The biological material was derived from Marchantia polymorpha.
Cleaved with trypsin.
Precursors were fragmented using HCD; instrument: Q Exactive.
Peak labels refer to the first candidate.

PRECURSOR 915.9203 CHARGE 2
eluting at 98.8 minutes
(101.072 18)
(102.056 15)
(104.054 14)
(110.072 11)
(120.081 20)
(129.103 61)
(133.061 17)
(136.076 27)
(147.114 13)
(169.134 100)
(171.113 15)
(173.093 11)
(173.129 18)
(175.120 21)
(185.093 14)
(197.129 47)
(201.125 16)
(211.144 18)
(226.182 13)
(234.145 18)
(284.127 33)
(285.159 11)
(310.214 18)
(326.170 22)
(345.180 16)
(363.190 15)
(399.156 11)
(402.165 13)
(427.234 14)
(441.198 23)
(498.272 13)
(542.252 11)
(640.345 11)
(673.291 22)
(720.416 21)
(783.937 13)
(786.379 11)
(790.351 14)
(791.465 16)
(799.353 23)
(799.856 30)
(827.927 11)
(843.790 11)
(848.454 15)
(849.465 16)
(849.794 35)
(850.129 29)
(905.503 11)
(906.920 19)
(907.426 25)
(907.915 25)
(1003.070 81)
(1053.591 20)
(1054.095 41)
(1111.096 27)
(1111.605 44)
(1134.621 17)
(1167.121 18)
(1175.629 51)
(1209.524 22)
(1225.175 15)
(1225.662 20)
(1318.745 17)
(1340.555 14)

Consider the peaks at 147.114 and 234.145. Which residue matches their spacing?
The gap comes to 87.031. The residue that fits is serine (S), residue mass 87.032.

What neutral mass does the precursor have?
1829.826 Da, which is the difference m/z − 1.00728 multiplied by 2.

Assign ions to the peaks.
147.114 -> y(1) +K | 234.145 -> y(2) +S | 363.190 -> y(3) +E | 673.291 -> b(6) | 786.379 -> b(7) +L | 1209.524 -> b(10) +YME | 1340.555 -> b(11) +M | 799.353 -> b(13)²⁺ +KE | 129.103 -> y(1)-H2O | 345.180 -> y(3)-H2O | 790.351 -> b(13)-H2O²⁺ | 906.920 -> parent-H2O²⁺ | 907.426 -> parent-NH3²⁺ | 102.056 -> E immonium | 104.054 -> M immonium | 136.076 -> Y immonium | 799.856 -> b(13)²⁺+i

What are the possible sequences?
TREGNDLYMEMKESK (very strong, 99%)

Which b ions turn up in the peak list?
b6, b7, b10, b11 and b13.